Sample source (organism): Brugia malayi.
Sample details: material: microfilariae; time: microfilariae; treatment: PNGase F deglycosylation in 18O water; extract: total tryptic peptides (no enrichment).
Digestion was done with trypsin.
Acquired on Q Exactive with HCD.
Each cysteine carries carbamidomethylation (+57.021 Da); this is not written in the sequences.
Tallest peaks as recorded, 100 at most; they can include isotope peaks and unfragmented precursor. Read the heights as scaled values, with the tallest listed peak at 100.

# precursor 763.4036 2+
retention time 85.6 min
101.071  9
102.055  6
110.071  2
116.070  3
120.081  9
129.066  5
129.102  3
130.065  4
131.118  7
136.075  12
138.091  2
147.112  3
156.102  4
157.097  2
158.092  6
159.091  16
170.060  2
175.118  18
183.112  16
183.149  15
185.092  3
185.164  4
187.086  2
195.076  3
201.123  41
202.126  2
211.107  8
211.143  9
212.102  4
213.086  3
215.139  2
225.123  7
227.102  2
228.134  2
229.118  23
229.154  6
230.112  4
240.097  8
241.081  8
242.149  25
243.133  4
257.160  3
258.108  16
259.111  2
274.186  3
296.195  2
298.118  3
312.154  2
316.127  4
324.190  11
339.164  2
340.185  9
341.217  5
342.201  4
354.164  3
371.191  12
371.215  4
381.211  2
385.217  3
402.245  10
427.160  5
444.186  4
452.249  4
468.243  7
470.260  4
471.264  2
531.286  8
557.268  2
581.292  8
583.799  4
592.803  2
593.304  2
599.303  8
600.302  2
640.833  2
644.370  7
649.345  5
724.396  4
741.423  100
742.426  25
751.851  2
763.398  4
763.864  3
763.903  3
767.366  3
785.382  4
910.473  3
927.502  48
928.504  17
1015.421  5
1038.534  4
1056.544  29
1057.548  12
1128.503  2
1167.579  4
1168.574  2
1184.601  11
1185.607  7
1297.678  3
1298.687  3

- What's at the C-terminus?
  The residue is arginine (R).

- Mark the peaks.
  175.118 (y1), 274.186 (y2), 402.245 (y3), 531.286 (y4), 644.370 (y5), 741.423 (y6), 371.215 (y6^2), 927.502 (y7), 1056.544 (y8), 1184.601 (y9), 592.803 (y9^2), 1297.678 (y10), 649.345 (y10^2), 229.118 (b2), 342.201 (b3), 470.260 (b4), 599.303 (b5), 785.382 (b6), 158.092 (y1-NH3), 257.160 (y2-NH3), 385.217 (y3-NH3), 724.396 (y6-NH3), 910.473 (y7-NH3), 1038.534 (y8-H2O), 1167.579 (y9-NH3), 583.799 (y9-H2O^2), 640.833 (y10-NH3^2), 211.107 (b2-H2O), 324.190 (b3-H2O), 452.249 (b4-H2O), 581.292 (b5-H2O), 767.366 (b6-H2O), 102.055 (a1), 201.123 (a2), 763.398 (precursor^2), 183.149 (PL-CO internal), 211.143 (PL internal), 215.139 (LE-CO internal), 225.123 (LE-H2O internal), 228.134 (QV internal), 230.112 (QE-CO internal), 240.097 (QE-H2O internal), 242.149 (LQ internal), 243.133 (LE internal), 258.108 (QE internal), 298.118 (EW-H2O internal), 316.127 (EW internal), 340.185 (PLE internal), 341.217 (VLQ internal), 371.191 (LQE internal), 444.186 (QEW internal), 468.243 (PLEQ internal), 557.268 (LQEW internal), 101.071 (imm(Q)), 159.091 (imm(W)), 202.126 (a2 iso1), 259.111 (QE internal iso1), 471.264 (b4 iso1), 593.304 (y9^2 iso1), 600.302 (b5 iso1), 742.426 (y6 iso1), 763.903 (precursor^2 iso1), 928.504 (y7 iso1), 1057.548 (y8 iso1), 1168.574 (y9-NH3 iso1), 1185.607 (y9 iso1), 1298.687 (y10 iso1)

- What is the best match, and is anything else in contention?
  EVLQEWPLEQVR, 0.99

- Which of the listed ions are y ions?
  y1, y2, y3, y4, y5, y6, y7, y8, y9 and y10.